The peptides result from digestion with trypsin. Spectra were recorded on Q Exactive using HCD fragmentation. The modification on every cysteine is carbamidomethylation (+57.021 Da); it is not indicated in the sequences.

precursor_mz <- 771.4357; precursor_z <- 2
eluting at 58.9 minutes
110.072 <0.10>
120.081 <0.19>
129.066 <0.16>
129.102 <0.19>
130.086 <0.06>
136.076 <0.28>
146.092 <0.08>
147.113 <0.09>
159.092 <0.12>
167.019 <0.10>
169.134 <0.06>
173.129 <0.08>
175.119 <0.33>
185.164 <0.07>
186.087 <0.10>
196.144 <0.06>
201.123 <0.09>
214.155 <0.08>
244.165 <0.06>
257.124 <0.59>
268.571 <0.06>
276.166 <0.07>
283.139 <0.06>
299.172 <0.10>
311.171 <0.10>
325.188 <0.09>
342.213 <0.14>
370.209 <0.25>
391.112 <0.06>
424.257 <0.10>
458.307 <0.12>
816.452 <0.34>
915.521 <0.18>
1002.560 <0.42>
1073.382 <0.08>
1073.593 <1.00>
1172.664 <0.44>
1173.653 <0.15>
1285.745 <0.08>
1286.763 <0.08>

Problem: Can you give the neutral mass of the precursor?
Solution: Computed: 1540.857 Da. Method: (m/z − 1.00728) × 2.

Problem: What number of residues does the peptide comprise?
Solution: The peptide is 15 residues long.

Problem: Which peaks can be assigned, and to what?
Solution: 175.119 y1, 458.307 y4, 816.452 y7, 915.521 y8, 1002.560 y9, 1073.593 y10, 1172.664 y11, 1285.745 y12, 129.066 b2, 257.124 b3, 370.209 b4, 342.213 a4, 173.129 int(VT-CO), 186.087 int(GQ), 201.123 int(VT), 299.172 int(GQL)

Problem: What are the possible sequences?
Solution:
1) AGQLVASVTQEGLIR - very strong, 99%